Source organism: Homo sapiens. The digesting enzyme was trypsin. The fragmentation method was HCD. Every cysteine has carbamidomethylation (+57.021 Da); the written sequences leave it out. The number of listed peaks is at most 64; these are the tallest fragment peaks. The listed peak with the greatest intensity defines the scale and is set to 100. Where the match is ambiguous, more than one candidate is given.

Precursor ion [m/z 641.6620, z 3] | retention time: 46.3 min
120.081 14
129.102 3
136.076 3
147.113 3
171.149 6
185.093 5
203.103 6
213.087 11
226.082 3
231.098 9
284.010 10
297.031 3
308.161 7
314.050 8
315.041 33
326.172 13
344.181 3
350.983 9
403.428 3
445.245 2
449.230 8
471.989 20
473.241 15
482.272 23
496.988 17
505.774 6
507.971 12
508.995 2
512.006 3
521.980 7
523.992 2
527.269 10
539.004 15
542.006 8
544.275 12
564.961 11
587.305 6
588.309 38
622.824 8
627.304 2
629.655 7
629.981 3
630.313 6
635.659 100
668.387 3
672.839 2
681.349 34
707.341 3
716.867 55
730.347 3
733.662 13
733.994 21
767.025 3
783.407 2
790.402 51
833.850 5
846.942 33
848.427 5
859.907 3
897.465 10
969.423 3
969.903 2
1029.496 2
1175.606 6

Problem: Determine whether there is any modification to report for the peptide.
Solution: No modifications to list.

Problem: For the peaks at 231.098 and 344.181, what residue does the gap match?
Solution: The distance between the peaks is 113.083, which fits the residue mass of leucine or isoleucine (L/I), 113.084.

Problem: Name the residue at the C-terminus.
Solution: K, that is, lysine.

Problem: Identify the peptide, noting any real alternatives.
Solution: ETLFAWPDKKSNEMVK, 99%

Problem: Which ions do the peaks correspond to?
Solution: 635.659 p-H2O(3+); 716.867 y12(2+); 790.402 y13(2+); 588.309 y10(2+); 681.349 y11(2+); 846.942 y14(2+); 482.272 y8(2+); 473.241 b4-H2O; 120.081 immonium F; 326.172 b3-H2O; 544.275 b5-H2O; 564.961 y14(3+); 213.087 b2-H2O; 897.465 y15(2+); 527.269 y13(3+); 231.098 b2; 1175.606 y10; 203.103 a2; 344.181 b3; 707.341 y6; 129.102 y1-H2O; 147.113 y1; 672.839 y11-NH3(2+)